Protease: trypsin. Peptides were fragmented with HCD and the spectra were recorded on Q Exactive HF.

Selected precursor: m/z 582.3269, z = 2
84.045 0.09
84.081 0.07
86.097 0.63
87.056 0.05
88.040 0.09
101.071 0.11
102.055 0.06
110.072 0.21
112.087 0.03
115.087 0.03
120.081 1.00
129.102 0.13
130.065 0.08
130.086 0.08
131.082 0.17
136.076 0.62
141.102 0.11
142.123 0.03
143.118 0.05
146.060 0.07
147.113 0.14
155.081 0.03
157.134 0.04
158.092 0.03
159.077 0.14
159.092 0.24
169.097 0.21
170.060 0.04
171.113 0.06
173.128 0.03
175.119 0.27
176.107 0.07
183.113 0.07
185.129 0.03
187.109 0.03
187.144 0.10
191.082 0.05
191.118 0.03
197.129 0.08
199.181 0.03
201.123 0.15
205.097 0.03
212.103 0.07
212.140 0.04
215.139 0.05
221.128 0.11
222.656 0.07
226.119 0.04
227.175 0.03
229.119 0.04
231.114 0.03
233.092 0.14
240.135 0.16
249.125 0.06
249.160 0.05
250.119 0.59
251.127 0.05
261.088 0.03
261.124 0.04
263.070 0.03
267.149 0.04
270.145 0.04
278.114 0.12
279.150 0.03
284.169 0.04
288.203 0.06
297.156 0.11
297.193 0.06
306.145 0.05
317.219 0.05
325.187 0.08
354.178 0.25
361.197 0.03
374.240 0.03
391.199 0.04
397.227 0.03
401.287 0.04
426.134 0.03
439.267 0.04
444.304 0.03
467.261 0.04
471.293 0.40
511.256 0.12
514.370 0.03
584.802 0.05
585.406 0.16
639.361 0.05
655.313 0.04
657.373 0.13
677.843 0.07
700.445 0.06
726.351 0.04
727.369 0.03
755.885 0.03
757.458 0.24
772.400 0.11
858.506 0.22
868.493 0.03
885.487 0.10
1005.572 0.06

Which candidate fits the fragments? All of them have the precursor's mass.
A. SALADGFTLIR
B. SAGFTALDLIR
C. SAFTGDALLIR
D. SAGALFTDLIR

SAFTGDALLIR, candidate C. Compare the matched b and y ions: 5 for A, 6 for B, 10 for C and 6 for D.

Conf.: 0.99
Matched peaks:
- 86.097: Imm-L/I
- 88.040: Imm-D
- 112.087: Imm-R-NH3
- 120.081: Imm-F
- 131.082: a2
- 158.092: y1-NH3
- 159.077: b2
- 175.119: y1
- 288.203: y2
- 306.145: b3
- 401.287: y3
- 514.370: y4
- 585.406: y5
- 757.458: y7
- 858.506: y8
- 1005.572: y9